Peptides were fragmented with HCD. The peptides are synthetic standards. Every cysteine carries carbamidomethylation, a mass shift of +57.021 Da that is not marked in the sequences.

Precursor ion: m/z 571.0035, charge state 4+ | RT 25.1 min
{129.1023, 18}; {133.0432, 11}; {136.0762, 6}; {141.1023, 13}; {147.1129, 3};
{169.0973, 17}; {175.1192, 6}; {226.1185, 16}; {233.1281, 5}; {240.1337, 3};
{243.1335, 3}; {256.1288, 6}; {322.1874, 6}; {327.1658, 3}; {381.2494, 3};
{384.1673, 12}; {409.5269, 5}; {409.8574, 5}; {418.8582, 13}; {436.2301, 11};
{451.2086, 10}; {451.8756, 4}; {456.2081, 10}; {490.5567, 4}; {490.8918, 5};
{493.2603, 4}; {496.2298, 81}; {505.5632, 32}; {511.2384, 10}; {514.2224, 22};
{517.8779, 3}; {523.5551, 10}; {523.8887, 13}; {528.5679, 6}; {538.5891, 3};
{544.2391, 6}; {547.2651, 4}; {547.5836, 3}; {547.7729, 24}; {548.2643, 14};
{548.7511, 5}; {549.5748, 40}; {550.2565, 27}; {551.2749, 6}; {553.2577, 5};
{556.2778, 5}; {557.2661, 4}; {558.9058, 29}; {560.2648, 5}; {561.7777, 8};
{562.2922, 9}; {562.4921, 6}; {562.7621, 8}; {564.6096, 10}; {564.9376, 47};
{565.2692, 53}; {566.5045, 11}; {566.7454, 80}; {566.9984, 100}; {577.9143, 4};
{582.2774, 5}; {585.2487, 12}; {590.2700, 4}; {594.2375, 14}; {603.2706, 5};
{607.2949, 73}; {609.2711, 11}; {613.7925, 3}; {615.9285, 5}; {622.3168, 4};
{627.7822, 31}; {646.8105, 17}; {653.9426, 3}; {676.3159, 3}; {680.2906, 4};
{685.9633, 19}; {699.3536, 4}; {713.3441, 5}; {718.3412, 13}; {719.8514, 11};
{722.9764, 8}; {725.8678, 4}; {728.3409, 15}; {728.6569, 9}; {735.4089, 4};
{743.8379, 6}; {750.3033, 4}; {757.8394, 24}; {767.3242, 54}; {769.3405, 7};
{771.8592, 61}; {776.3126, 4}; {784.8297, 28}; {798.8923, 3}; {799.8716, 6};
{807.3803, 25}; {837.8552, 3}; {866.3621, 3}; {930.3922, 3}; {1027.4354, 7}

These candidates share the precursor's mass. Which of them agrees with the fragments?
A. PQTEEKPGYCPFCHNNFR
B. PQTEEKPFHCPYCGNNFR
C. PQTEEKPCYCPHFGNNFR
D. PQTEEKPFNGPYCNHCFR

B = PQTEEKPFHCPYCGNNFR. The number of matched b and y ions is 17 for A, 33 for B, 20 for C and 13 for D.

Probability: 99%
Fragment ions: imm. C(cam) 133.0432, imm. Y 136.0762, y1 175.1192, b2 226.1185, y2 322.1874, b3 327.1658, y6^2 384.1673, b10^3 418.8582, y3 436.2301, b11^3 451.2086, b4 456.2081, b12^3 505.5632, y8^2 514.2224, y12^3 523.5551, y12^3 M+1 523.8887, b9^2 547.7729, b13^3 558.9058, precursor-H2O^4 566.5045, precursor-NH3^4 566.7454, precursor-NH3^4 M+1 566.9984, b14^3 577.9143, b5 585.2487, y5-NH3 590.2700, y9^2 594.2375, y5 607.2949, y14^3 609.2711, b15^3 615.9285, b10^2 627.7822, b16^3 653.9426, b11^2 676.3159, y16^3 685.9633, b6 713.3441, y17^3 728.6569, y6-NH3 750.3033, b12^2 757.8394, y6 767.3242, y12-NH3^2 776.3126, y12^2 784.8297, b13^2 837.8552, b14^2 866.3621, y7 930.3922, y8 1027.4354